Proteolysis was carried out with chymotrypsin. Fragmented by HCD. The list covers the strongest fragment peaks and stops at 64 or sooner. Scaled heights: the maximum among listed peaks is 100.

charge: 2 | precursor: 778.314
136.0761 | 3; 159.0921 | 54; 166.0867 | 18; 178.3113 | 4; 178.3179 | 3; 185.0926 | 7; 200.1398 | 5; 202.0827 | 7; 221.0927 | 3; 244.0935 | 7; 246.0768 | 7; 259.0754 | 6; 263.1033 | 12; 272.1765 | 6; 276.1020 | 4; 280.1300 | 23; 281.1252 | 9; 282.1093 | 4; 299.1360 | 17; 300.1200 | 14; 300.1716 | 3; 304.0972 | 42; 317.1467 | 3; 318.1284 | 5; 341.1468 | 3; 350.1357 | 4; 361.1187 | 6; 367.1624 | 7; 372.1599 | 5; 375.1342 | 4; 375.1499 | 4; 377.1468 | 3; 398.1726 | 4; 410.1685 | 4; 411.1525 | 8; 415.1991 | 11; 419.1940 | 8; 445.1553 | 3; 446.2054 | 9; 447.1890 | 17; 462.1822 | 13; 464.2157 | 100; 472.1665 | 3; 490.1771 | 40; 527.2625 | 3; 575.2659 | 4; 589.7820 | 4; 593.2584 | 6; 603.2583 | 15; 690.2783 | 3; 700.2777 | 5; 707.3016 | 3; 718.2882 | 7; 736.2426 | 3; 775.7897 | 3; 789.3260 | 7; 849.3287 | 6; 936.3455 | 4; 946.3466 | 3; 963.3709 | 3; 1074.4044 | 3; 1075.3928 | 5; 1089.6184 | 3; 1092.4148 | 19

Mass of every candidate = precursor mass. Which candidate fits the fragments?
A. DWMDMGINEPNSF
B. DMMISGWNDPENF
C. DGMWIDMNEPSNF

Option: C; peptide: DGMWIDMNEPSNF.

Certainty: 0.99
Explained peaks:
464.2157 y4
159.0921 imm. W
304.0972 b3
490.1771 b4
280.1300 y2
1092.4148 b9
166.0867 y1
447.1890 y4-NH3
299.1360 int(PSN)
603.2583 b5
462.1822 a4
263.1033 y2-NH3
415.1991 int(WID)
281.1252 int(PSN-H2O)
446.2054 y4-H2O
244.0935 int(NE)
202.0827 int(SN)
367.1624 y3
718.2882 b6
185.0926 int(PS)
361.1187 int(DMN)
272.1765 int(WI-CO)
849.3287 b7
593.2584 y5
1075.3928 b9-NH3
700.2777 b6-H2O
318.1284 int(MW)
936.3455 y8-NH3
350.1357 y3-NH3
575.2659 a5
375.1342 int(MNE)
276.1020 a3
375.1499 int(GMW)
300.1716 int(WI)
472.1665 b4-H2O
1074.4044 b9-H2O
963.3709 b8
946.3466 b8-NH3
341.1468 int(NEP)
690.2783 y6-NH3
707.3016 y6